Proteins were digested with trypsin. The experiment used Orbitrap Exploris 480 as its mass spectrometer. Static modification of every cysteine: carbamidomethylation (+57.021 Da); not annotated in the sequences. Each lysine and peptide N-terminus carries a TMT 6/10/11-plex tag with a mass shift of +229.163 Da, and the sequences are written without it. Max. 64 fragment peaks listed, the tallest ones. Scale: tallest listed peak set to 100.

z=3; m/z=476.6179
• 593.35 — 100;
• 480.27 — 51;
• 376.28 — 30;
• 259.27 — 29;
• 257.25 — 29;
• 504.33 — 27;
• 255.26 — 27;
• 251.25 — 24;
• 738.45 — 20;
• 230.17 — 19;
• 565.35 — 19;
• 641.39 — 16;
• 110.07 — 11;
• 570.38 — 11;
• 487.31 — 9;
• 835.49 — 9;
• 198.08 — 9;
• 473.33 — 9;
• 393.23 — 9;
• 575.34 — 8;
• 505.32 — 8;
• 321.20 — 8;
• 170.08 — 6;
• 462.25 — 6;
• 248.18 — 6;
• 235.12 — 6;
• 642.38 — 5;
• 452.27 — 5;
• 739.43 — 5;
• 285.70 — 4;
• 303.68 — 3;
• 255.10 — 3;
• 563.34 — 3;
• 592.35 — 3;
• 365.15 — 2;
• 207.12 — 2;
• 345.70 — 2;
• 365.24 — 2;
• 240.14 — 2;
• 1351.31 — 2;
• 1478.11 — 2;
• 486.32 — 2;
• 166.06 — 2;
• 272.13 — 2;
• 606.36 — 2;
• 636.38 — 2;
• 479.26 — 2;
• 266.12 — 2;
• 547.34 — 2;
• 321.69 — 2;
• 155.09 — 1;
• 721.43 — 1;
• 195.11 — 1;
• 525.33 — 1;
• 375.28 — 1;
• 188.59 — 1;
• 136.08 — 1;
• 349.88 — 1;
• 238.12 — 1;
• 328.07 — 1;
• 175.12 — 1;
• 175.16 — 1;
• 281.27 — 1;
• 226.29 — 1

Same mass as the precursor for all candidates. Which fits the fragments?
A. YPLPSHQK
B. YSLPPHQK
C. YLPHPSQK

B. Totals of matched b and y ions: 5 for A, 9 for B and 3 for C.

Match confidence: secure, 99%
Ion assignments:
| m/z | ion |
|---|---|
| 110.07 | Imm-H |
| 136.08 | Imm-Y |
| 195.11 | int(PP) |
| 207.12 | int(PH-28) |
| 230.17 | tag ion |
| 235.12 | int(PH) |
| 266.12 | int(HQ) |
| 321.20 | y3(2+) |
| 365.24 | a1 |
| 376.28 | y1 |
| 393.23 | b1 |
| 452.27 | a2 |
| 462.25 | b2-18 |
| 480.27 | b2 |
| 486.32 | y2-18 |
| 487.31 | y2-17 |
| 504.33 | y2 |
| 565.35 | a3 |
| 575.34 | b3-18 |
| 593.35 | b3 |
| 641.39 | y3 |
| 738.45 | y4 |
| 835.49 | y5 |